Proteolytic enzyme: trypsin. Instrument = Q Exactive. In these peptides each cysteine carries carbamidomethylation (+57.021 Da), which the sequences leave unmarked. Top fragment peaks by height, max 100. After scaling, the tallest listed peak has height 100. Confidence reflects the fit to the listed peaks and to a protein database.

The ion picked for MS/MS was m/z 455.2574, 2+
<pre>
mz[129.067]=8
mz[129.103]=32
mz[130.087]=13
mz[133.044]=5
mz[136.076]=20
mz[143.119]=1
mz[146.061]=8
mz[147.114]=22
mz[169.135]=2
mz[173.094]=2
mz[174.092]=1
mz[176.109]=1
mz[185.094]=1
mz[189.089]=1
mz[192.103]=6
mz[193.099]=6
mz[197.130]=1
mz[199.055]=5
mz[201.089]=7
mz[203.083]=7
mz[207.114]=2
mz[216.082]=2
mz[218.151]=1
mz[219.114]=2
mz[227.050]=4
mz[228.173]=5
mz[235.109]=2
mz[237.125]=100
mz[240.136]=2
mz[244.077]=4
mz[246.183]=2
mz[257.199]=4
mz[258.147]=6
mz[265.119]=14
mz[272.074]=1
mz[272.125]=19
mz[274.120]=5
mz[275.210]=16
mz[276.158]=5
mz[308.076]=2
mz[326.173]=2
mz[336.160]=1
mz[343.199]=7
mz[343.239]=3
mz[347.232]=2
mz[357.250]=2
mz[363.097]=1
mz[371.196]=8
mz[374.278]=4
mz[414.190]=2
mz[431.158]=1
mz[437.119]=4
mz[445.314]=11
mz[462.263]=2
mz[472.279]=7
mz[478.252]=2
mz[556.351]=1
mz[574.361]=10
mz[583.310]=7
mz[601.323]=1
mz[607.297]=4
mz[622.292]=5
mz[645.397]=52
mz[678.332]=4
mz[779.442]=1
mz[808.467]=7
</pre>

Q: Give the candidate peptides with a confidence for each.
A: TYAEAVKK - almost certain

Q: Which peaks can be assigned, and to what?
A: 129.103 = y1-H2O; 130.087 = y1-NH3; 136.076 = immonium Y; 147.114 = y1; 173.094 = int(AE-CO); 201.089 = int(AE); 207.114 = int(YA-CO); 228.173 = int(VK); 235.109 = int(YA); 237.125 = a2; 257.199 = y2-H2O; 265.119 = b2; 272.125 = int(AEA); 275.210 = y2; 336.160 = b3; 357.250 = y3-NH3; 371.196 = int(AEAV); 374.278 = y3; 445.314 = y4; 556.351 = y5-H2O; 574.361 = y5; 645.397 = y6; 808.467 = y7

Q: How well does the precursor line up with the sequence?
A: The calculated m/z is 455.2556, so the error is +3.9 ppm.